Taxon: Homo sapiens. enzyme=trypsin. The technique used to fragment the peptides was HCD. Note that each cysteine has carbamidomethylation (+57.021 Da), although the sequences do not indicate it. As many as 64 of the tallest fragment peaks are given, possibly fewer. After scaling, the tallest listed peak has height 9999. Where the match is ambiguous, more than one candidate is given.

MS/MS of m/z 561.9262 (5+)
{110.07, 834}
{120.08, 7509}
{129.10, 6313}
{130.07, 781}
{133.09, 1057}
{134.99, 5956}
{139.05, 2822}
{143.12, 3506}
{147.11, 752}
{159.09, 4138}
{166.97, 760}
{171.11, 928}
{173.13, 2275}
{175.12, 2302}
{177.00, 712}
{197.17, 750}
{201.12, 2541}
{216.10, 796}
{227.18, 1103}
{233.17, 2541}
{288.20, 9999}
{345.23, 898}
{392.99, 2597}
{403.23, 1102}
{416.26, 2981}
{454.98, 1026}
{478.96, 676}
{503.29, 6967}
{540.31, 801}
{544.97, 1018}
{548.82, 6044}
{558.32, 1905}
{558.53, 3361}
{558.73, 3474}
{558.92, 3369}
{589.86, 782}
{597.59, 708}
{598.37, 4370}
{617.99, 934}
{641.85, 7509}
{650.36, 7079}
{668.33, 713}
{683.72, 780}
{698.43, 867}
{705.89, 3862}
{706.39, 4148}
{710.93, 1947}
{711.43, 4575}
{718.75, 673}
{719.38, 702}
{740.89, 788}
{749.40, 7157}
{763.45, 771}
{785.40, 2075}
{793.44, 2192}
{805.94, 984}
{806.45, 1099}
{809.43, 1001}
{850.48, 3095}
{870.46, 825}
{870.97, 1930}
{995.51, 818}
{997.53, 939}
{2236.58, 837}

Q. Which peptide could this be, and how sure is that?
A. KLWGLKVLQELSQWTVRSIHDLR - 99%

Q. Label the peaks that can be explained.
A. 175.12 (y1 +R), 288.20 (y2 +L), 403.23 (y3 +D), 548.82 (y9++), 641.85 (y10++ +W), 705.89 (y11++ +Q), 749.40 (y12++ +S), 805.94 (y13++ +L), 870.46 (y14++ +E), 793.44 (y20+++), 598.37 (b5), 698.43 (b12++), 540.31 (y9-NH3++), 740.89 (y12-NH3++), 589.86 (b10-NH3++), 558.32 (precursor-H2O^5), 558.53 (precursor-NH3^5), 110.07 (imm(H)), 159.09 (imm(W)), 558.73 (precursor-NH3^5 iso1), 806.45 (y13++ iso1)

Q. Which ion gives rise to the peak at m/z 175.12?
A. m/z 175.12 represents y1, namely the last residue (R), charge 1+.

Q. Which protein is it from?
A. Ciliary neurotrophic factor (CNTF, P26441), residues 155 to 177.